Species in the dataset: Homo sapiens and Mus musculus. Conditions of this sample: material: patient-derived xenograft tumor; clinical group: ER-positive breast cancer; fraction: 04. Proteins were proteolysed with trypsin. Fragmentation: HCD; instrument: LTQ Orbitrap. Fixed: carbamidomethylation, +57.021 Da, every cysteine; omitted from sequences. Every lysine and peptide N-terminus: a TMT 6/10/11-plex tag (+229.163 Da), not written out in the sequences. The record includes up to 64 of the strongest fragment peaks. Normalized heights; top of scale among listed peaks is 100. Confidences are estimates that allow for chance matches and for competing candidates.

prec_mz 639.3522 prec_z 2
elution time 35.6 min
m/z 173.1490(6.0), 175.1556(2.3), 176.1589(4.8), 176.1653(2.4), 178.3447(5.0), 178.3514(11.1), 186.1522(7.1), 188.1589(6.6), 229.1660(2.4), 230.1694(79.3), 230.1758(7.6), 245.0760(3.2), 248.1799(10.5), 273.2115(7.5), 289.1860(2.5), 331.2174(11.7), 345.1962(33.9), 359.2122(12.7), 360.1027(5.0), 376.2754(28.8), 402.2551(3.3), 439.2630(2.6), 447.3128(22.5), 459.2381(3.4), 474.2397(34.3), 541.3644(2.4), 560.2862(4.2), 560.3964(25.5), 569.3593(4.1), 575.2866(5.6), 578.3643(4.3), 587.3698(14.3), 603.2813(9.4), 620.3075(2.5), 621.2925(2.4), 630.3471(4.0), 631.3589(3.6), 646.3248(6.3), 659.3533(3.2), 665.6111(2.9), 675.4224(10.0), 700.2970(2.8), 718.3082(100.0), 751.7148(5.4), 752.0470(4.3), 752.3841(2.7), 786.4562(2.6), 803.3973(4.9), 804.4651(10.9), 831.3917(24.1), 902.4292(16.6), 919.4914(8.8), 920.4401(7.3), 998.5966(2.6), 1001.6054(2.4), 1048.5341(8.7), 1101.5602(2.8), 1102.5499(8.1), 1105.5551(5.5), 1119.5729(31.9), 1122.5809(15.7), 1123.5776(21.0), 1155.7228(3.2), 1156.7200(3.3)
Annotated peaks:
y1	376.2754
y2	447.3128
y3	560.3964
y4	675.4224
y5	804.4651
y6	919.4914
b1	359.2122
b2	474.2397
b3	603.2813
b4	718.3082
b5	831.3917
b6	902.4292
y5-H2O	786.4562
b4-H2O	700.2970
a1	331.2174
a3	575.2866
a5	803.3973
p-H2O++	630.3471
int(DE)	245.0760
int(DED)	360.1027
intact tag	230.1694
Likeliest peptide: EDEDIAK
Probability correct: 99%
PTMs: only the fixed ones | Molecular formula: C49[13C]8H94N10[15N]2O20 | Theoretical neutral mass: 1276.6916 Da | Precursor mass error: -1.4 ppm | Explained intensity: 59% | Bond coverage: 6 of 6 | Residues whose order the peaks leave open: none